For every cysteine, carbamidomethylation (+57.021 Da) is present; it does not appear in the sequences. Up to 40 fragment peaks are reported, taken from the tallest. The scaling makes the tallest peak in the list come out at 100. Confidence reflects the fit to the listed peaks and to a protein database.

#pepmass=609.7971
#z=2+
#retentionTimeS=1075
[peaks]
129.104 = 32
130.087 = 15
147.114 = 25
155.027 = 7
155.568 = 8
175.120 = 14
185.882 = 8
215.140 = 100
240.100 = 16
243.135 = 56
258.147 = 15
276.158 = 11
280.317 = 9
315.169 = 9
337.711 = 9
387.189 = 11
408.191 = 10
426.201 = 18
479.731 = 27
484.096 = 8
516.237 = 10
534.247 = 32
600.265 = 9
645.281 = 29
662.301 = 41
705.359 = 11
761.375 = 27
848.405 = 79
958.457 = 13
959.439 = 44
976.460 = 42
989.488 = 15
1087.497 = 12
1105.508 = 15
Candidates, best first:
1. LEQSVQEEEK, very high
Cleavages seen: 8 of 9 | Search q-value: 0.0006 | Protein match: Exocyst complex component 5 (LOC113498617, A0A7E5W1L0) | Location: 68-77
Ions assigned: 129.104 [y1-H2O+] | 130.087 [y1-NH3+] | 147.114 [y1+] | 215.140 [a2+] | 243.135 [b2+] | 258.147 [y2-H2O+] | 276.158 [y2+] | 315.169 [int QSV] | 387.189 [y3-H2O+] | 479.731 [y8-H2O++] | 516.237 [y4-H2O+] | 534.247 [y4+] | 645.281 [y5-NH3+] | 662.301 [y5+] | 761.375 [y6+] | 848.405 [y7+] | 958.457 [y8-H2O+] | 959.439 [y8-NH3+] | 976.460 [y8+] | 1087.497 [y9-H2O+] | 1105.508 [y9+]

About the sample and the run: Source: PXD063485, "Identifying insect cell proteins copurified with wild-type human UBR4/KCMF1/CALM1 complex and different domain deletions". Species sampled: Trichoplusia ni. Complexes overexpressed in High Five cells, purified by HisTrap and size-exclusion chromatography; in-solution urea denaturation, DTT/IAA, digestion with trypsin, LysC or AspN (semi-specific N-terminal search); Orbitrap Exploris 480. Sample conditions: strain: High Five cells; material: purified recombinant human UBR4/KCMF1/CALM1 complex with copurified insect proteins; extract: HisTrap affinity and size-exclusion purification. Proteolysis was carried out with trypsin. Tandem mass spectra were obtained on Orbitrap Exploris 480 by means of HCD fragmentation.